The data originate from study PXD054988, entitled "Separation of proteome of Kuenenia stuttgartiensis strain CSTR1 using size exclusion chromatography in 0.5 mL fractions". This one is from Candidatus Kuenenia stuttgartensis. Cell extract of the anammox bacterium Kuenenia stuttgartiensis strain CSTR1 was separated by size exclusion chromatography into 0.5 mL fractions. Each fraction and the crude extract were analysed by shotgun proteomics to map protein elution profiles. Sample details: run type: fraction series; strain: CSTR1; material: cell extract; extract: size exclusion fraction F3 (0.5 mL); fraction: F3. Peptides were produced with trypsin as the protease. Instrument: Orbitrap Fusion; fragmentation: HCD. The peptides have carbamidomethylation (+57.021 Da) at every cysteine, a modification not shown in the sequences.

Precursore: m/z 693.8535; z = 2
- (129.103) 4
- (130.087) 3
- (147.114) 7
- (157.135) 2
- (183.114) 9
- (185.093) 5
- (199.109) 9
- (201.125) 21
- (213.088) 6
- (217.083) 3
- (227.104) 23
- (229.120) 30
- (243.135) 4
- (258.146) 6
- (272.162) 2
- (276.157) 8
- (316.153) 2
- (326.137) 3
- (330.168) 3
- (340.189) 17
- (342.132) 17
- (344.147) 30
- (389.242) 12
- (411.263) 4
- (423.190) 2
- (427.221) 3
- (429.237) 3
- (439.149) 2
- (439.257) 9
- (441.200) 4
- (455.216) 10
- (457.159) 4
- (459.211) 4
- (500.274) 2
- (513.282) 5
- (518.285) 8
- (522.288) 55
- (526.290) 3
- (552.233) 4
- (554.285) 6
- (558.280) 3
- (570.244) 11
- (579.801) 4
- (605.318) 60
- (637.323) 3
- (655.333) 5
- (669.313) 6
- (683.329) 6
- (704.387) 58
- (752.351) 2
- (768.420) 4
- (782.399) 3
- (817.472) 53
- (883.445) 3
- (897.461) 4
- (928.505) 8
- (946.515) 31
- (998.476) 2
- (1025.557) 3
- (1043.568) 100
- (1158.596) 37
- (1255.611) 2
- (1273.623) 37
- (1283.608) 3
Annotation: 1043.57 y_9; 605.32 y_5; 704.39 y_6; 522.29 y_9^2; 817.47 y_7; 1273.62 y_11; 1158.60 y_10; 946.52 y_8; 229.12 b_2; 344.15 b_3; 227.10 int. PE; 201.13 a_2; 340.19 int. PEL; 342.13 int. DPE; 389.24 y_3; 570.24 b_5; 455.22 int. DPEL; 439.26 int. PELV; 199.11 int. PE-28; 276.16 y_2; 518.29 y_4; 928.51 y_8-18; 147.11 y_1; 683.33 b_6; 213.09 int. DP; 258.15 y_2-18; 655.33 a_6; 185.09 int. DP-28; 513.28 y_9-18^2; 552.23 b_5-18; 579.80 y_10^2; 129.10 y_1-18; 243.14 int. EL; 459.21 int. SELE; 457.16 int. DDPE; 441.20 b_4; 1025.56 y_9-18; 782.40 b_7; 330.17 int. SEL; 429.24 int. ELVS; 130.09 y_1-17; 217.08 int. SE; 526.29 int. PELVS; 326.14 b_3-18; 998.48 b_9; 1255.61 y_11-18; 423.19 b_4-18; 316.15 a_3; 500.27 y_4-18
Candidate: IDDPELVSELEK (very high)
Mods: none
Chemical formula: C60H99N13O24
Mass error: -0.1 ppm
Share of listed intensity explained: 93%
Cleavages seen: 11 of 11
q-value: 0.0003
Source protein: ATP-dependent zinc metalloprotease FtsH (ftsH, Q1PZ31)
Protein positions: 89-100
Organism: Kuenenia stuttgartiensis
Precursor neutral mass: 1385.692 Da
Order not fixed by the main ion series: none